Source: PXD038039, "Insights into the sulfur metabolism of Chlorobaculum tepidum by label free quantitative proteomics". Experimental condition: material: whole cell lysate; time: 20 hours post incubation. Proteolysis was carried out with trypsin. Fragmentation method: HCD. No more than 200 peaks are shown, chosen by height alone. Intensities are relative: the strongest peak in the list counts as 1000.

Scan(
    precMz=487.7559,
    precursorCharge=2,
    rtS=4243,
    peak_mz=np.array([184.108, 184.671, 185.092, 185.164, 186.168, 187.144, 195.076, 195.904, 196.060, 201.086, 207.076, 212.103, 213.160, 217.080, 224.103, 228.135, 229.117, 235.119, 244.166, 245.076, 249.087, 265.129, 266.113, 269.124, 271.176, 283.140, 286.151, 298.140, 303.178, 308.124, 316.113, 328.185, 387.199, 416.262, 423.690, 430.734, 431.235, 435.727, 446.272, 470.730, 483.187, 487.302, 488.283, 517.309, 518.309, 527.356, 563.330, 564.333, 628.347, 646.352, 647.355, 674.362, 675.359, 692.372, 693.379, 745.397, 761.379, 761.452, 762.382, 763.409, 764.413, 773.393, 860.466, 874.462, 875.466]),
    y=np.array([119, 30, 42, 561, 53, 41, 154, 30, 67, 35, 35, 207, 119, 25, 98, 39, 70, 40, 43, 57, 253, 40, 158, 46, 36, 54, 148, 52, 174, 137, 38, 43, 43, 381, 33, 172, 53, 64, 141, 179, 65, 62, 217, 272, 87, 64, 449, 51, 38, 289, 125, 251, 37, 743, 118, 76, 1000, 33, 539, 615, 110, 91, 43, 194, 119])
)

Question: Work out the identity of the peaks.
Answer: 184.11 = a2 | 195.08 = b2-NH3 | 201.09 = int(AE) | 212.10 = b2 | 265.13 = b3-H2O | 266.11 = b3-NH3 | 283.14 = b3 | 286.15 = y2-NH3 | 298.14 = int(PAE) | 303.18 = y2 | 416.26 = y3 | 430.73 = y7^2+ | 431.24 = y7^2+ M+1 | 563.33 = y4 | 564.33 = y4 M+1 | 674.36 = y5-H2O | 692.37 = y5 | 693.38 = y5 M+1 | 745.40 = y6-H2O | 763.41 = y6 | 764.41 = y6 M+1 | 860.47 = y7

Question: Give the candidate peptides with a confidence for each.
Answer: NPAEFIQR (0.99)
Likely interfering peptide: VLDEASALR, charge 2, m/z 487.27; its peaks: 213.16 = b2 | 328.19 = b3 | 446.27 = y4 | 517.31 = y5 | 646.35 = y6 | 761.38 = y7 | 874.46 = y8